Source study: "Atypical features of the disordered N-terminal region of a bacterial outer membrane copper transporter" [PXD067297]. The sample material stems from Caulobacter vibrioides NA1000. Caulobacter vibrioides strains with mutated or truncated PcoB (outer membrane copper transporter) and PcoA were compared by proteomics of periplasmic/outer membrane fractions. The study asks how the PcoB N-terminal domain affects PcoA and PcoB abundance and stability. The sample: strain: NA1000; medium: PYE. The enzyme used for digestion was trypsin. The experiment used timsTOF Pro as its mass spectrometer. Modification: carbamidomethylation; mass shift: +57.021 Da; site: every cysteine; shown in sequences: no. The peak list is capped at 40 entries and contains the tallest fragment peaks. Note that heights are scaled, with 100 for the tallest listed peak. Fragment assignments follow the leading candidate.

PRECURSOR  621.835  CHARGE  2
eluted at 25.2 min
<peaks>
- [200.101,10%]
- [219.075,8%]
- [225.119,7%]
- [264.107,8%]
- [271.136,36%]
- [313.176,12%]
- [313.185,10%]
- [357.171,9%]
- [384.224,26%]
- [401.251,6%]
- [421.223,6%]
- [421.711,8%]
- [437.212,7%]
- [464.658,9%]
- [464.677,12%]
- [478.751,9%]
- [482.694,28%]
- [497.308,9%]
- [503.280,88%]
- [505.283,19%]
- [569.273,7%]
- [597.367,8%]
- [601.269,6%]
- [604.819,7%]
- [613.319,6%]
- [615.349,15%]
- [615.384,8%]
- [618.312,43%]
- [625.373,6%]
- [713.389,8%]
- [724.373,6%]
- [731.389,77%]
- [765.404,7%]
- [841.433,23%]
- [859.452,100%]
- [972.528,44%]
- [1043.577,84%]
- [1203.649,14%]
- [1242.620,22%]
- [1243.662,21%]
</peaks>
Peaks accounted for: 503.280 [y5], 618.312 [y6 +D], 731.389 [y7 +I], 859.452 [y8 +Q], 972.528 [y9 +L], 1043.577 [y10 +A], 200.101 [b2 +AQ], 271.136 [b3 +A], 384.224 [b4 +L], 625.373 [b6 +QI], 713.389 [y7-H2O], 841.433 [y8-H2O], 421.223 [y8-H2O++], 421.711 [y8-NH3++], 597.367 [a6], 613.319 [precursor-NH3++], 313.185 [QAL internal]
Peptide call: AQALQIDPTSAK
Estimated confidence: almost certain
Mods: none
Share of listed intensity explained: 69%
Bond coverage: 6 of 11
Protein match: Thioredoxin (CCNA_00109, A0A0H3C5Z7)